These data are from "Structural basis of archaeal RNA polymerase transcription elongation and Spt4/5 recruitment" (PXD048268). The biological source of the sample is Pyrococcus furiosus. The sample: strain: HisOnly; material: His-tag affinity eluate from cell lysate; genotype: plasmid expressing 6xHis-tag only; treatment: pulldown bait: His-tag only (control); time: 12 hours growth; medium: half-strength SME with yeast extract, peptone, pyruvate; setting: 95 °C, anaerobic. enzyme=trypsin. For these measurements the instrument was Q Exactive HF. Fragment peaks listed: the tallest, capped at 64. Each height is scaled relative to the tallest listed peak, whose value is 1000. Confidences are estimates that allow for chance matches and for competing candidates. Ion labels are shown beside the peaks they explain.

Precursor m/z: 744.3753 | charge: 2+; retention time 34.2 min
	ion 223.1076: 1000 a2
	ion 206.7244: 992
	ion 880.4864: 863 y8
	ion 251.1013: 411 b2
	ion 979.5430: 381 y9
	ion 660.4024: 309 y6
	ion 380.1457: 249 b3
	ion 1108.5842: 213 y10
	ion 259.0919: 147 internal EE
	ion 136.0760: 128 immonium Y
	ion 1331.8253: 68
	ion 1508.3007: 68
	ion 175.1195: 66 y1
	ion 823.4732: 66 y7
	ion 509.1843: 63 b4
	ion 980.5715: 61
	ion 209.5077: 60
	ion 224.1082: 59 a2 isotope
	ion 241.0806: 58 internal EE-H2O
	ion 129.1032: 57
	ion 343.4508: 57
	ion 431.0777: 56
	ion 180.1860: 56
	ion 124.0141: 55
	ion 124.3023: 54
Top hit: SYEEVGYATVLTR - secure, 99%
PTMs: none
Chemical formula: C66H102N16O23
Theoretical neutral mass: 1486.7304 Da
Mass error: +3.8 ppm
Intensity explained: 72%
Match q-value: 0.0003
From protein: Molybdopterin adenylyltransferase (moaB, Q8U3T3)
Residues: 112-124
Protein's organism: Pyrococcus furiosus
Order not fixed by the main ion series: S1-Y2, A8-T12